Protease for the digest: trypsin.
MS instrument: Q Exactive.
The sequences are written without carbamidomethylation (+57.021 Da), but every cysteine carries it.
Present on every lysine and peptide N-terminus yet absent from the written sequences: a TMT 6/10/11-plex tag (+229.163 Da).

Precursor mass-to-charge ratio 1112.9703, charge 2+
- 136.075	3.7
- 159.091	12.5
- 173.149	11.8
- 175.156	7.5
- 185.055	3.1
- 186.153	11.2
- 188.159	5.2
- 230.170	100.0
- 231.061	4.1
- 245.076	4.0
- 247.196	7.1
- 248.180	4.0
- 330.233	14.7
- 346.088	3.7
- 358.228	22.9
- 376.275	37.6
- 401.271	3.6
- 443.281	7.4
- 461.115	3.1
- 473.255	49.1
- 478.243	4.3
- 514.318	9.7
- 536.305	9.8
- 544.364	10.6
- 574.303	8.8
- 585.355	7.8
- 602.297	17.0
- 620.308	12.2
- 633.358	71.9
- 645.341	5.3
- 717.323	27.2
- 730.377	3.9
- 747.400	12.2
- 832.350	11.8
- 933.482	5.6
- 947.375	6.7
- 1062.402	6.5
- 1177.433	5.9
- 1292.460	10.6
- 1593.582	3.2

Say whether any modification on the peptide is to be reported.
Yes, the peptide bears deamidation on N4.

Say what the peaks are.
y1 +K (376.275); y2 +C (536.305); y3 +P (633.358); y4 +N (747.400); y5 +W (933.482); b1 +Q (358.228); b2 +D (473.255); b3 +E (602.297); b4 +N(+0.98) (717.323); b5 +D (832.350); b6 +D (947.375); b7 +D (1062.402); b8 +D (1177.433); b9 +D (1292.460); y4-NH3 (730.377); a1 (330.233); a3 (574.303); N(+0.98)D internal (231.061); DE internal (245.076); N(+0.98)DD internal (346.088); N(+0.98)DDD internal (461.115); imm W (159.091); intact tag (230.170)

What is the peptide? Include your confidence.
#1 QDEN(+0.98)DDDDDWNPCK 99%